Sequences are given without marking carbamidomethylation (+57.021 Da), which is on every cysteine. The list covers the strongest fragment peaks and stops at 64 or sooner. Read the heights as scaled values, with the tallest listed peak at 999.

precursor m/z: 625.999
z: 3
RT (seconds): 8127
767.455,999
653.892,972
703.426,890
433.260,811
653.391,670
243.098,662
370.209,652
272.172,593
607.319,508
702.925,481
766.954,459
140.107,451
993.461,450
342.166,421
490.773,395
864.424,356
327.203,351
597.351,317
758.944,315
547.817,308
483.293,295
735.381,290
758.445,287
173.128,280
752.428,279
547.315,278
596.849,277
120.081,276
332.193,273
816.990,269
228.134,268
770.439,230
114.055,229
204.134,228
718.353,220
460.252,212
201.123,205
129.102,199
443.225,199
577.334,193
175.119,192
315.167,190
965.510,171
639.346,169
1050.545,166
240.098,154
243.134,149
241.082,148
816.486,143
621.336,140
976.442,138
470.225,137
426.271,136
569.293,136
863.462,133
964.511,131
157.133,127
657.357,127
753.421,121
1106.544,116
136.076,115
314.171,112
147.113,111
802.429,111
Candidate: NAK(prop)ISSLLEEQFQQGK 90%
Modifications: propionylation on K3; Theoretical neutral mass: 1874.9738 Da; Matched intensity: 33%; Taxon: Homo sapiens
Labelled peaks:
120.081	imm. F
129.102	y(1)-H2O
147.113	y(1)
204.134	y(2)
315.167	y(3)-NH3
332.193	y(3)
370.209	b(3)
433.260	b(8)-H2O^2+
443.225	y(4)-NH3
460.252	y(4)
483.293	b(4)
607.319	y(5)
639.346	b(6)-H2O
657.357	b(6)
718.353	y(6)-NH3
735.381	y(6)
752.428	b(7)-H2O
753.421	b(7)-NH3
770.439	b(7)
864.424	y(7)
976.442	y(8)-NH3
993.461	y(8)
1106.544	y(9)

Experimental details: Species in the dataset: Escherichia coli and Homo sapiens. Recorded for this sample: strain: A549; material: cells; treatment: no fixation; dose: 1 mM labeling reagent; time: 30 min labeling; medium: Ham's F-12K with 10% FBS. Protein cleavage by trypsin. The measurements used Orbitrap Eclipse as the mass spectrometer and HCD for fragmentation.